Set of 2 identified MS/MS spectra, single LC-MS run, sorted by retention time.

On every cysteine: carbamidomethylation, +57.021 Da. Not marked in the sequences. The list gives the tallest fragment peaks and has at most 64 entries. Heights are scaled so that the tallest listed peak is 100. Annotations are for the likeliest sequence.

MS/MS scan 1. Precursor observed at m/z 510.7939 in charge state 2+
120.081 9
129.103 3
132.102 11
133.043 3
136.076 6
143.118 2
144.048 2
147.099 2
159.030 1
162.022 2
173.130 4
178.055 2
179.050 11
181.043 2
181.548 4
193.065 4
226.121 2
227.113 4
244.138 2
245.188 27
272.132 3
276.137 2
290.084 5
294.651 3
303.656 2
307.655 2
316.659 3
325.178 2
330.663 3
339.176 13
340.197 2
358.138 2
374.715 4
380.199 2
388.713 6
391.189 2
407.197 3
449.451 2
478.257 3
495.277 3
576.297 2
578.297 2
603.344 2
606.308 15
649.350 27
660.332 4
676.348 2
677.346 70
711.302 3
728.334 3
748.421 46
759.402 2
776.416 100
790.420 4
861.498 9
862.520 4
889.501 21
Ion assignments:
mz,ion
120.081,immonium F
132.102,y1+
227.113,b2-NH3+
245.188,y2+
294.651,b5-H2O++
303.656,b5++
330.663,b6-NH3++
339.176,b6++
380.199,b7-NH3++
388.713,b7++
606.308,b5+
649.350,a6+
677.346,b6+
748.421,a7+
776.416,b7+
889.501,b8+
Suggested sequence: SRFSQAVIL
Confidence in the match: fairly high, 85%
Could also be: n/a

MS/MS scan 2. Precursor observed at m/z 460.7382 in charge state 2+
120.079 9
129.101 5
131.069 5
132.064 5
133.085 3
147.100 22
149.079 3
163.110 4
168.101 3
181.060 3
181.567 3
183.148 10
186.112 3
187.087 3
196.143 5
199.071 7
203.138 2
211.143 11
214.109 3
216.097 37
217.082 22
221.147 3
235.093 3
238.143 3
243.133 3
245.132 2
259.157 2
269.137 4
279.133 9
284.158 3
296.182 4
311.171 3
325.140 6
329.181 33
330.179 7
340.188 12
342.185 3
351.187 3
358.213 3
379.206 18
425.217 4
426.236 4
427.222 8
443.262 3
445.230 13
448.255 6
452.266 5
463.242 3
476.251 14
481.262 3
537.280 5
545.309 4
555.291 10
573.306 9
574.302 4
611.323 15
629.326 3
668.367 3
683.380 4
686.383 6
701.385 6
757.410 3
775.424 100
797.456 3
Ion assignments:
mz,ion
120.079,immonium F
199.071,b2-NH3+
216.097,b2+
217.082,y2-H2O+
235.093,y2+
311.171,b3-H2O+
329.181,b3+
340.188,int(PLE)
358.213,int(LFP)
427.222,y4-H2O+
445.230,y4+
448.255,a4+
476.251,b4+
545.309,a5+
555.291,b5-H2O+
573.306,b5+
668.367,b6-H2O+
686.383,b6+
Suggested sequence: SQLFPLES
Confidence in the match: fairly high, 90%
Could also be: n/a

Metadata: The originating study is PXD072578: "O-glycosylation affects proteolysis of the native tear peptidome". Organism of origin: Homo sapiens. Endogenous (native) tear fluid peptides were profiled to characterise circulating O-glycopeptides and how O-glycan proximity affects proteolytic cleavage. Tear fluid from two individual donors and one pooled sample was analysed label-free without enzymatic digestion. The sample: material: tear fluid; extract: endogenous peptides (10 kDa filtrate). Digestion protocol: none (no protease). Data were collected with HCD fragmentation on Orbitrap Eclipse.